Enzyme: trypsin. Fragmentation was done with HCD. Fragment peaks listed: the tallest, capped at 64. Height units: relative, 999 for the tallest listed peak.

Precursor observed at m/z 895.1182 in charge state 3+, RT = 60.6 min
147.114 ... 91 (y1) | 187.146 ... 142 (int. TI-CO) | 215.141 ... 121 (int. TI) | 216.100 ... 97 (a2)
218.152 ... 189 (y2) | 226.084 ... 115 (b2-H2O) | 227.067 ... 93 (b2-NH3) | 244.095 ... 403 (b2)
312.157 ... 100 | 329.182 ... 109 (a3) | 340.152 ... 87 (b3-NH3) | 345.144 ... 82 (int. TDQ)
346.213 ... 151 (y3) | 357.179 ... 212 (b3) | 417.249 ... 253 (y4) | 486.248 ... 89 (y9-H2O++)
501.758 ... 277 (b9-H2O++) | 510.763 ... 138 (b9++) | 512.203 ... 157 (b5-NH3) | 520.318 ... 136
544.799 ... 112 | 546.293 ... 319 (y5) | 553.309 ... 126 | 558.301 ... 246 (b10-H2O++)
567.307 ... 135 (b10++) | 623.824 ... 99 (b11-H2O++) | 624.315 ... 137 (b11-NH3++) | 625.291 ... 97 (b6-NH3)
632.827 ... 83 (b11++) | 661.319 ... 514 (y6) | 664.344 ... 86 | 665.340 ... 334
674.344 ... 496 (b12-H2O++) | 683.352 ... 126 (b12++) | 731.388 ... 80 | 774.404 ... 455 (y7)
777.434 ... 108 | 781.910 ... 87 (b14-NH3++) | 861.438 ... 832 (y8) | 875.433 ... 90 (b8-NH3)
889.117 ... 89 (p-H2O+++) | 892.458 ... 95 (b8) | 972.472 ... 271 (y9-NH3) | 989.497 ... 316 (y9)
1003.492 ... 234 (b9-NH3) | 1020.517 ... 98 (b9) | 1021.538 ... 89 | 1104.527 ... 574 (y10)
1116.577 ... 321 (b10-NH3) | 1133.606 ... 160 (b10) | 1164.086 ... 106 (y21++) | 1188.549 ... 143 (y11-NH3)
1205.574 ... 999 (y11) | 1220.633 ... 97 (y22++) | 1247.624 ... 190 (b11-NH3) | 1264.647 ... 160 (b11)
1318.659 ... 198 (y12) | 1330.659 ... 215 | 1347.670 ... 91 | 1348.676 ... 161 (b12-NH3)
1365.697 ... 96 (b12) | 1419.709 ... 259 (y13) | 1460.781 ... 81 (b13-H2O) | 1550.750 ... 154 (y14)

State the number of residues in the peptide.
Residue count: 24.

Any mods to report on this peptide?
None.

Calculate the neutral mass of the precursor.
2682.333 Da, which is the difference m/z − 1.00728 multiplied by 3.

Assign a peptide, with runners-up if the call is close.
QDIGDILHQIMTITDQSLDEAQAK
Match probability: 99%
Also possible: none close

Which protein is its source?
Pre-B-cell leukemia transcription factor 3 (PBX3, P40426), residues 44 to 67.